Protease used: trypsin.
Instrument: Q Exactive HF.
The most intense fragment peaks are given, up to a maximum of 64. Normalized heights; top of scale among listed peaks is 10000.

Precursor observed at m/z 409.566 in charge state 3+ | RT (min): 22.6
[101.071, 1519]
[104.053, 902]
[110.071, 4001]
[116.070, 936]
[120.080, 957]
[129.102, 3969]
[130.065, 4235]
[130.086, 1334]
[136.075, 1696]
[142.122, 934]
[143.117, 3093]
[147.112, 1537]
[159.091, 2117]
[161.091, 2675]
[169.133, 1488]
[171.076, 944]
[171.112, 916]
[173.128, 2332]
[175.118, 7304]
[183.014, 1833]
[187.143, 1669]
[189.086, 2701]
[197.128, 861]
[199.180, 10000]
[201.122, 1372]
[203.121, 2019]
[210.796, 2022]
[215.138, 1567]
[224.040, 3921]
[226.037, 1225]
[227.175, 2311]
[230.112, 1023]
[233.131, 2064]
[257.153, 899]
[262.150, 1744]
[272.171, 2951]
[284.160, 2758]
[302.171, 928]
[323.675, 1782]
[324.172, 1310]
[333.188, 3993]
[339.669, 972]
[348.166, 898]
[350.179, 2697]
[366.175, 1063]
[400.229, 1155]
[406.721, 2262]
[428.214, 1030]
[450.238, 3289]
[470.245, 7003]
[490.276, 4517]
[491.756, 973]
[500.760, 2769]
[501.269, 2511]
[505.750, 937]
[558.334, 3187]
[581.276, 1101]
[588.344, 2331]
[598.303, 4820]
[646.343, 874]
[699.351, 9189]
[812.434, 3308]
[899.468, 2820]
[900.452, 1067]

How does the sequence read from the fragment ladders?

Taking the precursor at m/z 409.566 with its charge of 3+, we get a neutral mass of 1225.676 Da.

y-ion series, C-terminus onward, starting at 19.018 (water plus a proton):
y1 175.118: +156.100 = R
y2 262.150: +87.032 = S
y3 333.188: +71.038 = A
y4 470.245: +137.057 = H
y5 598.303: +128.058 = Q
y6 699.351: +101.048 = T
y7 812.434: +113.083 = L/I
y8 899.468: +87.034 = S
Taking the last y ion from MH+ leaves 327.22 = residues not identified by this step

Sequence with mass gaps: <gap 327.22>SLTQHASR. Any L could be I.

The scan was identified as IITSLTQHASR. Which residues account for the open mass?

327.22 = IIT (calculated 327.216)
The peptide's calculated mass is 1225.678 Da.

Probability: 99%
Peak assignments: {"175.118": "y1 +R", "262.150": "y2 +S", "333.188": "y3 +A", "470.245": "y4 +H", "598.303": "y5 +Q", "699.351": "y6 +T", "350.179": "y6²⁺", "812.434": "y7 +L", "406.721": "y7²⁺", "899.468": "y8 +S", "450.238": "y8²⁺", "500.760": "y9²⁺ +T", "227.175": "b2 +II", "581.276": "y5-NH3", "491.756": "y9-H2O²⁺", "199.180": "a2", "161.091": "int(TS-CO)", "171.076": "int(TS-H2O)", "173.128": "int(SL-CO)", "187.143": "int(IT-CO)", "189.086": "int(TS)", "197.128": "int(IT-H2O)", "201.122": "int(SL)", "215.138": "int(IT)", "230.112": "int(TQ)", "284.160": "int(ITS-H2O)", "302.171": "int(ITS)", "101.071": "Q immonium", "110.071": "H immonium"}